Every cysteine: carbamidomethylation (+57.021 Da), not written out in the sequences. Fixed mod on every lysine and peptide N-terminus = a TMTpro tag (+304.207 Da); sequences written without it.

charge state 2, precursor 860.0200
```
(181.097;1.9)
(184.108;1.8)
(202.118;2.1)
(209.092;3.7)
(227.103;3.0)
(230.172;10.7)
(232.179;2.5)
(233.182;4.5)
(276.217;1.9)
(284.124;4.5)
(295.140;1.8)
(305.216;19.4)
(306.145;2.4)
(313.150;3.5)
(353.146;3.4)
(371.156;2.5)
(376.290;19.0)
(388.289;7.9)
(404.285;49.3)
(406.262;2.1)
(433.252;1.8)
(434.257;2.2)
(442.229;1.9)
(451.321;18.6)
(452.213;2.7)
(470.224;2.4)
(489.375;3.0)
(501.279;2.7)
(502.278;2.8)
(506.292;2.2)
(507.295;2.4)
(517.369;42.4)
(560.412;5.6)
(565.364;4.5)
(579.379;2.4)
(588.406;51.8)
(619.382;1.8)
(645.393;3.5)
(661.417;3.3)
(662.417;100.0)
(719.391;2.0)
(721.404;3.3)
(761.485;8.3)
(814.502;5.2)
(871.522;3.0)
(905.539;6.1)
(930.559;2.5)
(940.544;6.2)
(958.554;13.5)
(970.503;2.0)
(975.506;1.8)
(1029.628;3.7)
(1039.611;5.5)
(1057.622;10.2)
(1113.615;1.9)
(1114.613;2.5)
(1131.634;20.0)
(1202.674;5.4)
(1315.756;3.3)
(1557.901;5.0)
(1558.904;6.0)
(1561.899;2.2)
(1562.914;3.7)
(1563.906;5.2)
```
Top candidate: VLAPEGSVPNK
Posterior probability: 0.99
PTMs: only the fixed ones
Precursor error: +1.8 ppm
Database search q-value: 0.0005
From protein: Ras GTPase-activating protein-binding protein 2 (G3BP2, Q9UN86)
Location: 113-123
Observed mass: 1718.025 Da
Cleavage: one end was not made by the enzyme
Order not fixed by the main ion series: P4-E5
Peak identities:
m/z 662.417: y3
m/z 588.406: b3
m/z 404.285: b1
m/z 517.369: b2
m/z 1131.634: y8
m/z 305.216: cleaved tag
m/z 376.290: a1
m/z 451.321: y1
m/z 958.554: b7
m/z 1057.622: b8
m/z 761.485: y4
m/z 940.544: b7-18
m/z 905.539: y6
m/z 560.412: a3
m/z 1039.611: b8-18
m/z 1202.674: y9
m/z 814.502: b5
m/z 565.364: y2
m/z 284.124: int PEG
m/z 1029.628: a8
m/z 209.092: int PE-18
m/z 645.393: y3-17
m/z 1315.756: y10
m/z 227.103: int PE
m/z 489.375: a2
m/z 871.522: b6
m/z 371.156: int PEGS
m/z 930.559: a7
m/z 1114.613: y8-17
m/z 470.224: int PEGSV
m/z 1113.615: y8-18

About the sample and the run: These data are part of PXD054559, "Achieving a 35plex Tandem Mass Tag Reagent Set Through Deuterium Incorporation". In terms of species, the sample is from Homo sapiens. Sample conditions: material: cells. Digested with trypsin. Dissociation method: HCD.